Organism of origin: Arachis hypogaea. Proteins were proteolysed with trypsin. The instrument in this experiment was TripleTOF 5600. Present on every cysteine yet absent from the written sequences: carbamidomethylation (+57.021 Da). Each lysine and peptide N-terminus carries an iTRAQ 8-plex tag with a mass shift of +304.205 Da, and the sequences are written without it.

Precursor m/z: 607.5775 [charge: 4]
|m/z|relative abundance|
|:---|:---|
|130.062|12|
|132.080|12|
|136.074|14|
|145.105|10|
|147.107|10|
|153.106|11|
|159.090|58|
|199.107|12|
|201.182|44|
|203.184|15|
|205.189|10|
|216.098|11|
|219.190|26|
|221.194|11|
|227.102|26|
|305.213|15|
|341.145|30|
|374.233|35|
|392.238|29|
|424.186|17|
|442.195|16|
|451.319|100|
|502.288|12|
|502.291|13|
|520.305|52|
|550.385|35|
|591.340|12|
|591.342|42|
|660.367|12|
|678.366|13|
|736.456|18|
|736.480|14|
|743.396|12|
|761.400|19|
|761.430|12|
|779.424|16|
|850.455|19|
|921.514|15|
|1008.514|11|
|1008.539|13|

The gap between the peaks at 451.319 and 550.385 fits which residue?
The spacing of 99.066 matches valine (V), whose residue mass is 99.068.

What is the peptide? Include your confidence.
#1 SQASTAASPENTLEWVK (confidence 99%)

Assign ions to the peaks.
159.09 [immonium W], 199.11 [internal-PE-CO], 216.10 [internal-NT], 227.10 [internal-PE], 305.21 [intact tag], 341.15 [internal-PEN], 392.24 [b1], 442.20 [internal-PENT], 451.32 [y1], 502.29 [b2-H2O], 520.31 [b2], 550.39 [y2], 591.34 [b3], 660.37 [b4-H2O], 678.37 [b4], 736.46 [y3], 761.40 [b5-H2O], 779.42 [b5], 850.46 [b6], 1008.51 [b8]

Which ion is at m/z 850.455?
Identity of m/z 850.455: b6 - the first 6 residues (SQASTA), charge 1+.

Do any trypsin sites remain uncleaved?
Missed sites: 0.

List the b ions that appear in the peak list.
b1, b2, b3, b4, b5, b6 and b8.

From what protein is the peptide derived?
lactoylglutathione lyase (Ahy_A03g014445, A0A445DY22), residues 84 to 100.